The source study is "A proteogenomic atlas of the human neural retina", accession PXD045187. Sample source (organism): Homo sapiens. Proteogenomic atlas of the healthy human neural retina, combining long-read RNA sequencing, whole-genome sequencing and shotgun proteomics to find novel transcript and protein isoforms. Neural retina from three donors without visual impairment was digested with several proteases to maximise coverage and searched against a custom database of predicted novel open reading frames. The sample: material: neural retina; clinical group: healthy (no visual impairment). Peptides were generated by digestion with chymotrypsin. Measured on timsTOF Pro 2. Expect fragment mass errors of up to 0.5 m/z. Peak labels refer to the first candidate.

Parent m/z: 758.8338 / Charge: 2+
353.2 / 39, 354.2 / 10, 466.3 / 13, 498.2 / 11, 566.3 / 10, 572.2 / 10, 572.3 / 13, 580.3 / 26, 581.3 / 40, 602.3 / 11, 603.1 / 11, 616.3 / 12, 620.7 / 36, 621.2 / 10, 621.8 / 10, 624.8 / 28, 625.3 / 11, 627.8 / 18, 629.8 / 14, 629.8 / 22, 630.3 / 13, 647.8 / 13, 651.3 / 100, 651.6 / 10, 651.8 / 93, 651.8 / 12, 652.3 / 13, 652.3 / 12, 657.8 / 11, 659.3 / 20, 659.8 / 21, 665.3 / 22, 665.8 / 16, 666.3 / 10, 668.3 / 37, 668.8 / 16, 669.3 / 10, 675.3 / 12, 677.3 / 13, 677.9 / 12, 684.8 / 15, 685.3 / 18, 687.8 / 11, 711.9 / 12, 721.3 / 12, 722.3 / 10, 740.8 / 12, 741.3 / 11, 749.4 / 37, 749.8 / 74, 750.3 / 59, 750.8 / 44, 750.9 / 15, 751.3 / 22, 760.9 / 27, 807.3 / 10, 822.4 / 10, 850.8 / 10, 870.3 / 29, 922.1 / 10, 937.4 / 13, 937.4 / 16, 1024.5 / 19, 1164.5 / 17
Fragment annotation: b3 = 353.2, b3 iso1 = 354.2, b4 = 466.3, y5 = 580.3, b5 = 581.3, y11²⁺ = 651.3, b12²⁺ = 668.3, y6-H2O = 675.3, b6-H2O = 677.3, parent-H2O²⁺ = 749.8, b7-NH3 = 807.3, y7 = 822.4, b8 = 937.4, b9 = 1024.5, y10 = 1164.5
Plausible peptides:
1) SQHLDNEISHSSY (confidence 0.99)
Modified residues: none | Precursor mass error: -3.9 ppm | Share of listed intensity explained: 33% | Taxon: Homo sapiens | Neutral mass: 1515.653 Da | Order not shown by the fragments: S1-Q2, E7-I8, H10-S12